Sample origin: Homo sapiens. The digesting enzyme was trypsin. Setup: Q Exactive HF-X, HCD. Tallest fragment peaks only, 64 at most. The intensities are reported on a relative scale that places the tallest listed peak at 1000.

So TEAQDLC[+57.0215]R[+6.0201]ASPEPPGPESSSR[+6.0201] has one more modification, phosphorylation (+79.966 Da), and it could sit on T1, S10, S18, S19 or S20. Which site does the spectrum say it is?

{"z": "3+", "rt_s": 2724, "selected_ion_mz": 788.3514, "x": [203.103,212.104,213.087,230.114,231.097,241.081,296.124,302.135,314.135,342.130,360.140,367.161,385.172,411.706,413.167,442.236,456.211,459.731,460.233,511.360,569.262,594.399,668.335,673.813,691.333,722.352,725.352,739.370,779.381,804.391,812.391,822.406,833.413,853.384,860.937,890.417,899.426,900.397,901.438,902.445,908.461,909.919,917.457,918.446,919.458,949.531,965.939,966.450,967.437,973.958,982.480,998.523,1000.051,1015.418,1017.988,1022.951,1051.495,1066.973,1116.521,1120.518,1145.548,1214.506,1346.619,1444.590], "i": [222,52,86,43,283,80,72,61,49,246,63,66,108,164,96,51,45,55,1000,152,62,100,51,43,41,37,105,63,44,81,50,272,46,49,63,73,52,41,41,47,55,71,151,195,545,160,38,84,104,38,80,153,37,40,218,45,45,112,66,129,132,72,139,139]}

What is seen for y9 2+ at 460.233, y8 at 822.406 and y9 at 919.458 fits S10 and does not fit S18. The evidence from b2 at 231.097, y17 2+ at 967.437 and y19 2+ at 1066.973 fits S10 and not T1. S10 fits y9 2+ at 460.233, y8 at 822.406 and y9 at 919.458; the alternative, S19, fails to. Modification site S10, peptide TEAQDLC[+57.0215]R[+6.0201]AS[+79.9663]PEPPGPESSSR[+6.0201].

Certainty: firm, 99%
Peak labels: 460.233 (y9 2+) | 919.458 (y9) | 231.097 (b2) | 822.406 (y8) | 203.103 (a2) | 1017.988 (y19-H3PO4 2+) | 918.446 (y17-H3PO4 2+) | 411.706 (y8 2+) | 1346.619 (b12-H3PO4) | 1444.590 (b12) | 1145.548 (y11) | 1120.518 (b10-H3PO4) | 1066.973 (y19 2+) | 725.352 (y7) | 967.437 (y17 2+) | 413.167 (b4-NH3) | 213.087 (b2-H2O) | 804.391 (y8-H2O) | 982.480 (y18-H3PO4 2+) | 296.124 (int PES-H2O) | 909.919 (y16 2+) | 302.135 (b3) | 668.335 (y6) | 442.236 (y4) | 314.135 (int PES) | 1022.951 (y18-NH3 2+) | 1051.495 (b9) | 673.813 (b12-H3PO4 2+)